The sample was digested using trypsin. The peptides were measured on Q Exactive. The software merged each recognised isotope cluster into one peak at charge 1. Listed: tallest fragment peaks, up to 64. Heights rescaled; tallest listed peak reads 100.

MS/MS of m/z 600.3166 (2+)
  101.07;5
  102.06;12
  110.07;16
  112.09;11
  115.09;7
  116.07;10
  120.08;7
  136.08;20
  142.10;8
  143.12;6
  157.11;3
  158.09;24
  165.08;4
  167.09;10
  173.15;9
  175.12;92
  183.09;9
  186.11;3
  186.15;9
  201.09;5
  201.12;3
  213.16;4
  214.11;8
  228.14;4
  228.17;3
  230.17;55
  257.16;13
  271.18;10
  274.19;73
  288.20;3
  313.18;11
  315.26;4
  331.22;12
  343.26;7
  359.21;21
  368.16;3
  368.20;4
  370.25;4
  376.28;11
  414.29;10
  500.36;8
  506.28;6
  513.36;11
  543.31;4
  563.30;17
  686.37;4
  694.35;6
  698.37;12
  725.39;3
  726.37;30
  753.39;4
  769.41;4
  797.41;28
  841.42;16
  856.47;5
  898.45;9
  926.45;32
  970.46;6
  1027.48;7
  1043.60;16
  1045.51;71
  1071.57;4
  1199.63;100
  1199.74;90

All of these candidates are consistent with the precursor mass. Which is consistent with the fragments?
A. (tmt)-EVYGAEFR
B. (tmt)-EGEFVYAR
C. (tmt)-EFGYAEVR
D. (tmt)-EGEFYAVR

C, (tmt)-EFGYAEVR.

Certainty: almost certain
Annotation:
175.12	y(1)
274.19	y(2)
694.35	y(6)
841.42	y(7)
359.21	b(1)
506.28	b(2)
563.30	b(3)
726.37	b(4)
797.41	b(5)
926.45	b(6)
157.11	y(1)-H2O
158.09	y(1)-NH3
257.16	y(2)-NH3
331.22	a(1)
698.37	a(4)
769.41	a(5)
898.45	a(6)
1199.63	prec
368.16	internal FGY
102.06	Imm-E
112.09	Imm-R-NH3
120.08	Imm-F
136.08	Imm-Y
230.17	tag ion